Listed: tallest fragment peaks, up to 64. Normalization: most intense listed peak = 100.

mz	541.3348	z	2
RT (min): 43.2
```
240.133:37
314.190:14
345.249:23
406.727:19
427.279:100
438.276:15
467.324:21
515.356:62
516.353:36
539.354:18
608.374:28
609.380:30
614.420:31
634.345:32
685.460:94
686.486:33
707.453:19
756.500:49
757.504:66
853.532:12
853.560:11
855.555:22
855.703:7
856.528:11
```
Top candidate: DLPAAVVAVVK, probability 99%
Modified residues: none | Molecular formula: C50H88N12O14 | Matched intensity: 52% | Bonds covered: 6 of 10 | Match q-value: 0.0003 | Protein match: Uncharacterized protein (CCNA_02100, A0A0H3CB36) | Protein positions: 27-37 | Species: Caulobacter vibrioides | Order not shown by the fragments: D1-L2, V7-A8, V9-K11
Peak annotations: {"y9++": 427.279, "y7": 685.460, "y5": 515.356, "y8": 756.500, "internal-PAA": 240.133, "y6": 614.420, "y3": 345.249, "y9": 853.560}

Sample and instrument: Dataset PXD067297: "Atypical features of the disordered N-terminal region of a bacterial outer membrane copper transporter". The biological source of the sample is Caulobacter vibrioides NA1000. Periplasmic/OM extraction with Zwittergent, FASP digestion with trypsin or trypsin/Glu-C, nanoElute C18 column, timsTOF Pro PASEF, Mascot search. Conditions of this sample: strain: NA1000; medium: PYE. The protease here was trypsin. The peptides were measured on timsTOF Pro.